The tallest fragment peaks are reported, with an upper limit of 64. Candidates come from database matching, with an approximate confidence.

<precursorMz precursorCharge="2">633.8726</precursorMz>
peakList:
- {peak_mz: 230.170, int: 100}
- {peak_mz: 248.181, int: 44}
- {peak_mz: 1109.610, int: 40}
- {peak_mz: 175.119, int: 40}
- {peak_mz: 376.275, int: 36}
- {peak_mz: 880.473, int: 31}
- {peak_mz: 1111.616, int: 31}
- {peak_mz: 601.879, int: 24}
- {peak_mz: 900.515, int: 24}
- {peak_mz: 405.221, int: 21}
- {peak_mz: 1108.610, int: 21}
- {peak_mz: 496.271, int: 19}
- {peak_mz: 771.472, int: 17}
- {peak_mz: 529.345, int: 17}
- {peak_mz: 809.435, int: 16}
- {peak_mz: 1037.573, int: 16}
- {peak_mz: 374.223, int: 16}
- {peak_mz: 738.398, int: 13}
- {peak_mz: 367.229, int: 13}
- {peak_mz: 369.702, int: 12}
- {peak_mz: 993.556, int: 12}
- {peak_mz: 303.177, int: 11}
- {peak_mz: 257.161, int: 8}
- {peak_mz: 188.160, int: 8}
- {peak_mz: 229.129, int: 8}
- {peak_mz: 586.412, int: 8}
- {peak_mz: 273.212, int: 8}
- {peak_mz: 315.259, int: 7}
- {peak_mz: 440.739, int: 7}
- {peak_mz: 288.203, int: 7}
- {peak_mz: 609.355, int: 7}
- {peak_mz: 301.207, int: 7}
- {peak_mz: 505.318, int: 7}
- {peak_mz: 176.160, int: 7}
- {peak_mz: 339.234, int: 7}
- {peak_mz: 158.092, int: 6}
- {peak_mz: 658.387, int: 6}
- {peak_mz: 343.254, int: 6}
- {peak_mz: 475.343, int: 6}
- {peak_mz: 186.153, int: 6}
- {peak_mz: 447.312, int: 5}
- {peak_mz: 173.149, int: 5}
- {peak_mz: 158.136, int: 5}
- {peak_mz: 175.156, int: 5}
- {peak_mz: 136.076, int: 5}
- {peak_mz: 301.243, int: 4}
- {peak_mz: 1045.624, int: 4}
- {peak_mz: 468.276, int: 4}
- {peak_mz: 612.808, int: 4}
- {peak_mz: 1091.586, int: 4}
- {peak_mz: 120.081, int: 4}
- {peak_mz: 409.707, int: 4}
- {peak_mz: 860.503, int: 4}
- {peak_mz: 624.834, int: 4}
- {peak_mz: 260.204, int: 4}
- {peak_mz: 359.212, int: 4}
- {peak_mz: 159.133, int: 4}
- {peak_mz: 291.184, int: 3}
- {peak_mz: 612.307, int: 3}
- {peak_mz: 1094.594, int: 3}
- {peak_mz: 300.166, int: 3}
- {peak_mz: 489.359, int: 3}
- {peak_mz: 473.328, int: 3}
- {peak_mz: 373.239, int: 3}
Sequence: [TMT6plex]-HEIEAAIVR, high, 99%
Theoretical neutral mass: 1265.7295 Da; Precursor error: +0.9 ppm; Share of listed intensity explained: 48%; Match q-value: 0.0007; Neutral mass: 1265.731 Da; Stretches of unproven order: none
Ions assigned: y1-NH3 (158.092) | y1 (175.119) | cleaved tag (230.170) | y2-NH3 (257.161) | a1 (339.234) | b1 (367.229) | b4++ (369.702) | b5++ (405.221) | b6++ (440.739) | a2 (468.276) | b2 (496.271) | y5 (529.345) | b3 (609.355) | y6 (658.387) | b4 (738.398) | y7 (771.472) | b5 (809.435) | b6 (880.473) | y8 (900.515) | b7 (993.556)

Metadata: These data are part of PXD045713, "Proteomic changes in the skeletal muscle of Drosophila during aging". Source organism: Drosophila melanogaster. The sample: run type: fraction series; strain: w1118; material: thorax (skeletal muscle), male; mixed conditions: age 1 week and 8 weeks; fraction: 7. Digested with trypsin. MS instrument: Orbitrap Fusion | fragmentation: HCD.